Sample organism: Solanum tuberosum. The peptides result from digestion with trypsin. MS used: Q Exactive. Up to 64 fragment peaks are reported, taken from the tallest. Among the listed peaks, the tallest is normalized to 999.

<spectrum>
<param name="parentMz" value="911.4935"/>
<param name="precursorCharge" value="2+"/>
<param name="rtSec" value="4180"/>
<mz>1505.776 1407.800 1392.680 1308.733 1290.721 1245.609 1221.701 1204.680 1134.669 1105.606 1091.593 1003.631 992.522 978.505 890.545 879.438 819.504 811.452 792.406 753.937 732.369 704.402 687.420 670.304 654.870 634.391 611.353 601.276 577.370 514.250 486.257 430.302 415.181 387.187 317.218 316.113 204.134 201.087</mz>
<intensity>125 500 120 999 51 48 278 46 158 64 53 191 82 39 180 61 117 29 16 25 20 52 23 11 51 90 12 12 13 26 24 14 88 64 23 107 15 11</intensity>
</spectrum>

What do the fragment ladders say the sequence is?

Taking the precursor at m/z 911.4935 with its charge of 2+, we get a neutral mass of 1820.972 Da.

y ladder (C-terminus first), start = water + proton (19.018):
y2 204.134: +185.116 = perhaps G + K (order unknown)
y3 317.218: +113.084 = L/I
y4 430.302: +113.084 = L/I
y5 577.370: +147.068 = F
y6 634.391: +57.021 = G
y7 819.504: +185.113 = K(+57.02)
y8 890.545: +71.041 = A
y9 1003.631: +113.086 = L/I
y10 1134.669: +131.038 = M
y11 1221.701: +87.032 = S
y12 1308.733: +87.032 = S
y13 1407.800: +99.067 = V
MH+ minus the last y ion: 414.18 = residues left unassigned

The b ions, taken from the N-terminus, build up from a proton (1.007):
b2 201.087: +200.080 = perhaps A + E (order unknown)
b3 316.113: +115.026 = D
b4 415.181: +99.068 = V
b5 514.250: +99.069 = V
b6 601.276: +87.026 = S
b? 1245.609: +644.333 = residues left unassigned
b? 1392.680: +147.071 = F
b? 1505.776: +113.096 = L/I
From the end of the b ladder to the whole peptide (MH+, less water): 298.19 = residues left unassigned

These singly charged ions give only part of the sequence: [gap 200.080]DVVSSMLAK(cam)GFLL[gap 185.116]. L is written for L/I.

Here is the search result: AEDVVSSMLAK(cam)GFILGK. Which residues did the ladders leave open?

200.080 Da is AE, whose residues add up to 200.080.
185.116 Da is GK, whose residues add up to 185.116.
The peptide's calculated mass is 1820.971 Da.

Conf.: 0.90
Annotated peaks: y2 at 204.134, y3 at 317.218, y4 at 430.302, y5 at 577.370, y6 at 634.391, y7 at 819.504, y8 at 890.545, y9 at 1003.631, y10 at 1134.669, y11 at 1221.701, y11 2+ at 611.353, y12 at 1308.733, y12 2+ at 654.870, y13 at 1407.800, y13 2+ at 704.402, y14 2+ at 753.937, y15 2+ at 811.452, b2 at 201.087, b3 at 316.113, b4 at 415.181, b5 at 514.250, b6 at 601.276, b12 at 1245.609, b13 at 1392.680, b14 at 1505.776, y11-NH3 at 1204.680, y12-H2O at 1290.721, b7-H2O at 670.304, a4 at 387.187, a5 at 486.257